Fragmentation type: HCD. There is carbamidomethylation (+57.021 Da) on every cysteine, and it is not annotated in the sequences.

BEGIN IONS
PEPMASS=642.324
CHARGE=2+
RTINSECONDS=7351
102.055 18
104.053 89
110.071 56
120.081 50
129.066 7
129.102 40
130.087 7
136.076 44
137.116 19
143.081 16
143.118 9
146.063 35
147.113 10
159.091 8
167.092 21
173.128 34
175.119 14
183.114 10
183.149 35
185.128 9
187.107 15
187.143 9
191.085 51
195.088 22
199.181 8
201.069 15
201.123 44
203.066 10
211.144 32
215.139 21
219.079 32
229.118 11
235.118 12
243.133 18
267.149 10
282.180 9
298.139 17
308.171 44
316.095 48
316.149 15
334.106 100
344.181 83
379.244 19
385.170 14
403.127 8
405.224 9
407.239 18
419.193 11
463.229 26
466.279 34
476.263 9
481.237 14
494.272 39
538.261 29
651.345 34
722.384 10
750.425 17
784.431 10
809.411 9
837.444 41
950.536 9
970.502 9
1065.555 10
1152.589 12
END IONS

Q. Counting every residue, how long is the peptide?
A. 12 amino acid residues.

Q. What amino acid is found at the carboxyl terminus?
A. Aspartate [D].

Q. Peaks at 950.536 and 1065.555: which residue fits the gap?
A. The separation is 115.019, consistent with aspartate (D) at residue mass 115.027.

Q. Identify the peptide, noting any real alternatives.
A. MSDLSVIGHPID
Confidence: confident

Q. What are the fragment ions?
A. y_3 at 344.181 | y_4 at 481.237 | y_5 at 538.261 | y_6 at 651.345 | y_8 at 837.444 | y_9 at 950.536 | y_10 at 1065.555 | y_11 at 1152.589 | b_2 at 219.079 | b_3 at 334.106 | y_2-H2O at 229.118 | y_4-H2O at 463.229 | b_2-H2O at 201.069 | b_3-H2O at 316.095 | a_2 at 191.085 | int GH-CO at 167.092 | int LS-CO at 173.128 | int LS-H2O at 183.114 | int PI-CO at 183.149 | int SV at 187.107 | int GH at 195.088 | int LS at 201.123 | int SD at 203.066 | int PI at 211.144 | int HP at 235.118 | int SDL-H2O at 298.139 | int IGH at 308.171 | int SDL at 316.149 | int IGHP at 405.224 | int VIGH at 407.239 | M immonium at 104.053 | H immonium at 110.071

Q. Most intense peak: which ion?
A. The ion b_3 gives the peak at m/z 334.106; it corresponds to the first 3 residues (MSD), charge 1+.

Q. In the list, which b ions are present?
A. b2 and b3.

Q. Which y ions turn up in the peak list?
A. y3, y4, y5, y6, y8, y9, y10 and y11.